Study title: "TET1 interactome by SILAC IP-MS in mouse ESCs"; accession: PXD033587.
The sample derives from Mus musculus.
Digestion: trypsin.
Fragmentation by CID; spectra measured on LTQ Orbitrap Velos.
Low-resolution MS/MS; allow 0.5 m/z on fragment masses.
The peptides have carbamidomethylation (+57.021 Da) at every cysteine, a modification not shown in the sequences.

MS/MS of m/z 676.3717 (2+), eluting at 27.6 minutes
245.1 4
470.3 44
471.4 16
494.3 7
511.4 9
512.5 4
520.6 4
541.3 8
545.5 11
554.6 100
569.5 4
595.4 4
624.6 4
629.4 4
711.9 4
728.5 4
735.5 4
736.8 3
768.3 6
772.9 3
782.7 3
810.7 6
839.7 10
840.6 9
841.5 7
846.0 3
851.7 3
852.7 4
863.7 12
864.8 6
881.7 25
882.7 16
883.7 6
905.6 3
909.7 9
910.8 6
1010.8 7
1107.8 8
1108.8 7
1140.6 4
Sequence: DEPTGEVLSLVGK[+8.0142]
Probability correct: 0.99
Theoretical neutral mass: 1350.7122 Da
Intensity explained: 50%
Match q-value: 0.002
From protein: U5 small nuclear ribonucleoprotein 200 kDa helicase (Snrnp200, Q6P4T2)
Location: 34-46
Assignments:
- b2, 245.1
- y5-NH3, 494.3
- y5, 511.4
- y5 iso1, 512.5
- y11-H2O^2, 545.5
- y11^2, 554.6
- y6, 624.6
- b6, 629.4
- b7, 728.5
- b8, 841.5
- y8, 852.7
- y9, 909.7
- y9 iso1, 910.8
- y10, 1010.8
- y11, 1107.8
- y11 iso1, 1108.8
- b11, 1140.6